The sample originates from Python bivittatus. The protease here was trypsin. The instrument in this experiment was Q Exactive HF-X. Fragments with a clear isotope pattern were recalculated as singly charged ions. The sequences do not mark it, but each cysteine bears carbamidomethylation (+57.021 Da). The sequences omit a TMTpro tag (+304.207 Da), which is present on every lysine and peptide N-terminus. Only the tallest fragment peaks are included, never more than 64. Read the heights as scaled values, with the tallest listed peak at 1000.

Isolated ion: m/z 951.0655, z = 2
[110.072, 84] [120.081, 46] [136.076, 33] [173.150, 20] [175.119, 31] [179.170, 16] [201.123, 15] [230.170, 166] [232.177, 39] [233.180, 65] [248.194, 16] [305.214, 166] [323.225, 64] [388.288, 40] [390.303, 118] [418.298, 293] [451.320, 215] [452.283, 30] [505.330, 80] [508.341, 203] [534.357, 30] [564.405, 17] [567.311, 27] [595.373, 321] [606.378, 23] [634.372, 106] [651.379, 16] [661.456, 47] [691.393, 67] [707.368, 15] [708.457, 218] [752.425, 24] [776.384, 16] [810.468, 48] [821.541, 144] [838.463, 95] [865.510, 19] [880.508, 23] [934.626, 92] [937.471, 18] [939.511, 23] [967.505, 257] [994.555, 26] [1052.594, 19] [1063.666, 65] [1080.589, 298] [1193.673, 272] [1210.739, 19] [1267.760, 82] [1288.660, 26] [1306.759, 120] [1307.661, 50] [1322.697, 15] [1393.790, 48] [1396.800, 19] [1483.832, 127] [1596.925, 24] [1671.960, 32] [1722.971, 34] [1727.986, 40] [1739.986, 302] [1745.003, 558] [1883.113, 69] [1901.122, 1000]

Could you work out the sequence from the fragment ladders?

Converting the precursor at m/z 951.0655 (2+) to neutral mass gives 1900.116 Da.

y fragments, read from the C-terminus, starting with one water and one proton (19.018):
y1 451.320: +432.302 = K(+304.21)
y2 508.341: +57.021 = G
y3 595.373: +87.032 = S
y4 708.457: +113.084 = L/I
y5 821.541: +113.084 = L/I
y6 934.626: +113.085 = L/I
y7 1063.666: +129.040 = E
y8 1210.739: +147.073 = F
y9 1267.760: +57.021 = G
y10 1396.800: +129.040 = E
y11 1483.832: +87.032 = S
Gap from the last y ion to MH+: 417.29 = L/I with the terminal +304.21

In the b series, reading runs from the N-terminus and begins at a proton (1.007):
b1 418.298: +417.291 = L/I with the terminal +304.21
b2 505.330: +87.032 = S
b3 634.372: +129.042 = E
b4 691.393: +57.021 = G
b5 838.463: +147.070 = F
b6 967.505: +129.042 = E
b7 1080.589: +113.084 = L/I
b8 1193.673: +113.084 = L/I
b9 1306.759: +113.086 = L/I
b10 1393.790: +87.031 = S
(MH+ - H2O) less the final b ion: 489.32 = a gap (could be G + K(+304.21), in either order)

Record: peptide ISEGFELLLSGK, matched; mass 1900.117 Da, calculated. The ladders do not distinguish L from I.

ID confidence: almost certain, 99%
Ions assigned: 120.081 is immonium F; 201.123 is internal LS; 305.214 is whole tag; 390.303 is a1; 418.298 is b1; 451.320 is y1; 505.330 is b2; 508.341 is y2; 595.373 is y3; 606.378 is a3; 634.372 is b3; 691.393 is b4; 708.457 is y4; 810.468 is a5; 821.541 is y5; 838.463 is b5; 934.626 is y6; 939.511 is a6; 967.505 is b6; 1052.594 is a7; 1063.666 is y7; 1080.589 is b7; 1193.673 is b8; 1210.739 is y8; 1267.760 is y9; 1306.759 is b9; 1393.790 is b10; 1396.800 is y10; 1483.832 is y11; 1901.122 is p